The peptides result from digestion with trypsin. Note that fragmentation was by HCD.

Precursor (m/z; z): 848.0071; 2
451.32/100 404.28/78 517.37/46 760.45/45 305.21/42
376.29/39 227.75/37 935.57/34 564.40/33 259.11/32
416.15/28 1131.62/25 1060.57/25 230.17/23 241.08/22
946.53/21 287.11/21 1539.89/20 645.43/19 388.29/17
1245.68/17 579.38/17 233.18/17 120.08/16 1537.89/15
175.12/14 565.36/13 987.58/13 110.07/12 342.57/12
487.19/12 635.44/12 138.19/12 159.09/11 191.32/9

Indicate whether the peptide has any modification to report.
Yes, it carries a TMTpro tag on the N-terminus and a TMTpro tag on K9.

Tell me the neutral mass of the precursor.
From (m/z − 1.00728) × 2 we get 1694.000 Da.

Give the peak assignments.
y1 +K[TMTpro] 451.32, y2 +L 564.40, y3 +A 635.44, y5 +WN 935.57, b1 +[TMTpro]-V 404.28, b2 +L 517.37, b3 +Q 645.43, b4 +D 760.45, b5 +W 946.53, b6 +N 1060.57, b7 +A 1131.62, a1 376.29, immonium W 159.09, tag ion 305.21

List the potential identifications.
1) [TMTpro]-VLQDWNALK[TMTpro] (near certain)

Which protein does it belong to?
E3 ubiquitin-protein ligase UBR5 (UBR5, O95071), residues 1332 to 1340.

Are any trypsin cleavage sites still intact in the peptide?
The peptide contains none.